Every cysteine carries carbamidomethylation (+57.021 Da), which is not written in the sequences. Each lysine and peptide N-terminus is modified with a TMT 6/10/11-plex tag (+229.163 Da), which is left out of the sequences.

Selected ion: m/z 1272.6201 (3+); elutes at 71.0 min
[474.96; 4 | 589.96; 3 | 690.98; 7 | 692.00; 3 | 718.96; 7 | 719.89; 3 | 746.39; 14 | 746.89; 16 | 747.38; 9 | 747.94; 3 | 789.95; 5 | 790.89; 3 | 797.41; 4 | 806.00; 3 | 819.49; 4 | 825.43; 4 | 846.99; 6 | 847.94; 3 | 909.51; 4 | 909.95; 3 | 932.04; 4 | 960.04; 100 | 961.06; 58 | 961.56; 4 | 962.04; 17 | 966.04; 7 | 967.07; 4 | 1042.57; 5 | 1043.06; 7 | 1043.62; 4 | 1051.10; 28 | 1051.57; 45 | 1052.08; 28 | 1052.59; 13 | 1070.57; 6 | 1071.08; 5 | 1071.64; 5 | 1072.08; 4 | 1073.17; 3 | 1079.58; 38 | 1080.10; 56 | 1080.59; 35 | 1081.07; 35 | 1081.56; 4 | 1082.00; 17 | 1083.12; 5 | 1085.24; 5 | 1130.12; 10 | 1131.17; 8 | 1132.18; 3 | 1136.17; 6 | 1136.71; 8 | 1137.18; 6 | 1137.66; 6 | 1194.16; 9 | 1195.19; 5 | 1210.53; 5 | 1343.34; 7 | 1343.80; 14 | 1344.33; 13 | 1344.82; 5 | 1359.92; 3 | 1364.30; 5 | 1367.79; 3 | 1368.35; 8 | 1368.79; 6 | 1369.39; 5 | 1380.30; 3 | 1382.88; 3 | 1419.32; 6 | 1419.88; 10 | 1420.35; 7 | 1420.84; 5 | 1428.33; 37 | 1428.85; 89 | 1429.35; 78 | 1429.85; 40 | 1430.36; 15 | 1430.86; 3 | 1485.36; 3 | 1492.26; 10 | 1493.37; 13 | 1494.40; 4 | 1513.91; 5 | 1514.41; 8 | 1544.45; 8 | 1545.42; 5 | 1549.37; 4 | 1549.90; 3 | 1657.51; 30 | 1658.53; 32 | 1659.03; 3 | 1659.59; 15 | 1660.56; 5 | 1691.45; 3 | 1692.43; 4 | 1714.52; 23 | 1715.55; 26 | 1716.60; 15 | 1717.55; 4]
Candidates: {"GFP[+15.9949]GDAGLP[+15.9949]GPP[+15.9949]GFLGP[+15.9949]P[+15.9949]GPAGTP[+15.9949]GQIDCDTDVK": "50%", "GFP[+15.9949]GDAGLP[+15.9949]GPP[+15.9949]GFLGPP[+15.9949]GP[+15.9949]AGTP[+15.9949]GQIDCDTDVK": "10%"}
Too few site-determining ions to place the modification firmly.
Observed mass: 3814.838 Da
Explained peaks (best match):
y2	474.96
y3	589.96
b5	718.96
b5 M+1	719.89
y11(2+)	746.89
b7	846.99
b7 M+1	847.94
b8	960.04
b8 M+1	961.06
y18(2+)	1051.57
y19(2+)	1080.10
b10	1130.12
b10 M+1	1131.17
y20(2+)	1136.71
y8	1194.16
y8 M+1	1195.19
y24(2+)	1343.80
y26-17(2+) or y26-18(2+)	1419.88
y26(2+)	1428.85
y11	1492.26
b14	1544.45
b14 M+1	1545.42
b15	1657.51
b15 M+1	1658.53
b16	1714.52
b16 M+1	1715.55

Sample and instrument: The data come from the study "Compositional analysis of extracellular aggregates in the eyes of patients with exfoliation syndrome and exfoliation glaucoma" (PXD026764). Species of origin: Homo sapiens. The protease here was trypsin. Spectra were acquired by CID fragmentation; the instrument was Orbitrap Fusion. Fragments were measured at unit resolution, so match them within 0.5 m/z.